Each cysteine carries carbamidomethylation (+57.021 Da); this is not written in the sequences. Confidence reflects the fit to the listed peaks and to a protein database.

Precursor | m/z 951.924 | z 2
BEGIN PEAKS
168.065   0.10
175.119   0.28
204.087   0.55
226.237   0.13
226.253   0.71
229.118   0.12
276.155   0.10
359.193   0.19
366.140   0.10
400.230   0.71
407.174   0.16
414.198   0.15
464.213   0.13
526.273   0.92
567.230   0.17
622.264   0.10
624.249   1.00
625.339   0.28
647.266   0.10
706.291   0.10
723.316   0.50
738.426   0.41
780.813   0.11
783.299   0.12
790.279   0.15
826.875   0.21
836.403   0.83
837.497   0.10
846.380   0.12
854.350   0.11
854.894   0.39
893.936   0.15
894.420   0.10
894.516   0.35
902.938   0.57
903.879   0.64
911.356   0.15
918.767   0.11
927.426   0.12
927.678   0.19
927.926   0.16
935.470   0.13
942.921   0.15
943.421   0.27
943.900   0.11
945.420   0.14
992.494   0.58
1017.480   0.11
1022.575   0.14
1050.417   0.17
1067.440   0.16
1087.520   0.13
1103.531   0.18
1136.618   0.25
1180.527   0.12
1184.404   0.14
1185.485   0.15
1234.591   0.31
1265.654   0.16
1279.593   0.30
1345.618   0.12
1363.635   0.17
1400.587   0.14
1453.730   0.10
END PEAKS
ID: YSTGMENQGVLVGS[Phospho]PQR
Assignment confidence: 99%
Molecular formula: C76H124N23O30PS; Share of listed intensity explained: 63%; Cleavages seen: 12 of 16; Order not shown by the fragments: Y1-S2, T3-M5, P15-Q16
What each peak is: 175.119 [y1], 400.230 [y3], 526.273 [y5-H3PO4], 567.230 [y4], 624.249 [y5], 625.339 [y6-H3PO4], 706.291 [y6-NH3], 723.316 [y6], 738.426 [y7-H3PO4], 783.299 [b7], 826.875 [y15 2+], 836.403 [y7], 837.497 [y8-H3PO4], 894.516 [y9-H3PO4], 902.938 [parent-H3PO4 2+], 911.356 [b8], 935.470 [y8], 942.921 [parent-H2O 2+], 943.421 [parent-H2O 2+ iso1], 992.494 [y9], 1022.575 [y10-H3PO4], 1050.417 [b10-NH3], 1067.440 [b10], 1103.531 [y10-NH3], 1136.618 [y11-H3PO4], 1180.527 [b11], 1234.591 [y11], 1265.654 [y12-H3PO4], 1279.593 [b12], 1345.618 [y12-H2O], 1363.635 [y12], 1453.730 [y14-H3PO4]

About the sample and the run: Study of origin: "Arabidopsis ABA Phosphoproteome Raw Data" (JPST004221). Taxonomy: Arabidopsis thaliana. Phosphopeptides enriched by HAMMOC (hydroxy acid-modified metal oxide chromatography); label-free quantification by data-dependent acquisition on a Q Exactive. Sample conditions: strain: Col-0; genotype: wild type; material: root; treatment: abscisic acid (ABA); dose: 50 µM; time: 0 min; extract: phosphopeptide enrichment (HAMMOC). The digest was prepared with trypsin. Setup: Q Exactive, HCD.